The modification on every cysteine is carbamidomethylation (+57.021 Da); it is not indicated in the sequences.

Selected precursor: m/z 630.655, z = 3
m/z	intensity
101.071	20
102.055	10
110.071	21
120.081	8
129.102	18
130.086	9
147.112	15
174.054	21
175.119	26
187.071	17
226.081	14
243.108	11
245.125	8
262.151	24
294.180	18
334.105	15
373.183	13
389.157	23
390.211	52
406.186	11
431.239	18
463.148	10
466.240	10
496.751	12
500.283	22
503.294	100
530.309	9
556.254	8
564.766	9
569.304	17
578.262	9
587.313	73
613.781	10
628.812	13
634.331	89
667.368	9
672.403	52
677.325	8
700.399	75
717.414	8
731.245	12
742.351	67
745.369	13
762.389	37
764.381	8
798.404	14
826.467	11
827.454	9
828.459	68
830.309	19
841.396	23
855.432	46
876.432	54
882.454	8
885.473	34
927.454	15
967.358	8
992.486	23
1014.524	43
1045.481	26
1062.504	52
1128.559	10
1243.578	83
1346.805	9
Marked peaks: 175.12 = y1; 262.15 = y2; 390.21 = y3; 503.29 = y4; 634.33 = y5; 762.39 = y6; 876.43 = y7; 1062.50 = y9; 500.28 = b4; 587.31 = b5; 700.40 = b6; 828.46 = b7; 885.47 = b8; 1014.52 = b9; 1128.56 = b10; 628.81 = b11^2; 245.13 = y2-NH3; 373.18 = y3-NH3; 745.37 = y6-NH3; 1045.48 = y9-NH3; 569.30 = b5-H2O; 672.40 = a6; 187.07 = internal GE; 243.11 = internal NQ; 101.07 = imm Q; 102.06 = imm E
Proposed sequence: TRLESLQGENQMLQSR [99%]
Molecular formula: C76H132N26O28S | Theoretical neutral mass: 1888.9425 Da | Intensity explained: 60% | Cleavages seen: 12 of 15 | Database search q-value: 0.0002 | Order not fixed by the main ion series: T1-E4

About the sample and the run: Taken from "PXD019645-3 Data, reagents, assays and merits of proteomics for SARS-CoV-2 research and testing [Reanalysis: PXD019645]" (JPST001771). Recorded for this sample: material: cells. The sample was digested using trypsin. Instrument of acquisition: Orbitrap Fusion Lumos.